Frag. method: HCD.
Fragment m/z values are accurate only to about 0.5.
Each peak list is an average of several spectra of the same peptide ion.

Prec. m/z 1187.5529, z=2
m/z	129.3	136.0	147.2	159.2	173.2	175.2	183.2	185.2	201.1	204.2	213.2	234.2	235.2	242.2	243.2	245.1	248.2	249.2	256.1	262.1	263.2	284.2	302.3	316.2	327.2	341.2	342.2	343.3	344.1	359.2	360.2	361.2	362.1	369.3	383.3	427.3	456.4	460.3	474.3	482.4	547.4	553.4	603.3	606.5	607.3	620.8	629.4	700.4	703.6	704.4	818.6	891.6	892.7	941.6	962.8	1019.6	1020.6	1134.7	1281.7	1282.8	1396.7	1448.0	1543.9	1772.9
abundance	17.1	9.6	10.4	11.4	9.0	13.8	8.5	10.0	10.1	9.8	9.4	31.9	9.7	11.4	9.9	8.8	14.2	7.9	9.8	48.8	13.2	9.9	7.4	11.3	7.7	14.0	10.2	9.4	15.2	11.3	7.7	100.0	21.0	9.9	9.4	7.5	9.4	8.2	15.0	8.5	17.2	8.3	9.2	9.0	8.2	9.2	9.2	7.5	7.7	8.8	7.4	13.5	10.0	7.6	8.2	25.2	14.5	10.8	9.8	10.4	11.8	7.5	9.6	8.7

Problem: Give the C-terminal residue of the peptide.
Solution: Lysine, i.e. K.

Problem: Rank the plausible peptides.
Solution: NFVIQGGDFDFDGASQEWITK (confidence 98%)

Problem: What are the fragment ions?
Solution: 147.2 y1 | 248.2 y2 | 547.4 y4 | 891.6 y7 | 1019.6 y9 | 1134.7 y10 | 1281.7 y11 | 1396.7 y12 | 1543.9 y13 | 1772.9 y16 | 262.1 b2 | 474.3 b4 | 245.1 b2-NH3 | 344.1 b3-NH3 | 456.4 b4-H2O | 234.2 a2 | 361.2 b3 or y3 | 159.2 imm(W) | 1020.6 y9 M+1

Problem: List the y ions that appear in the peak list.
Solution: y1, y2, y4, y7, y9, y10, y11, y12, y13 and y16.

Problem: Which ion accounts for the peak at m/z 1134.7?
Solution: That's y10 at m/z 1134.7, in other words the last 10 residues (DGASQEWITK), charge 1+.

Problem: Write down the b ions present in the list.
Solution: b2 and b4.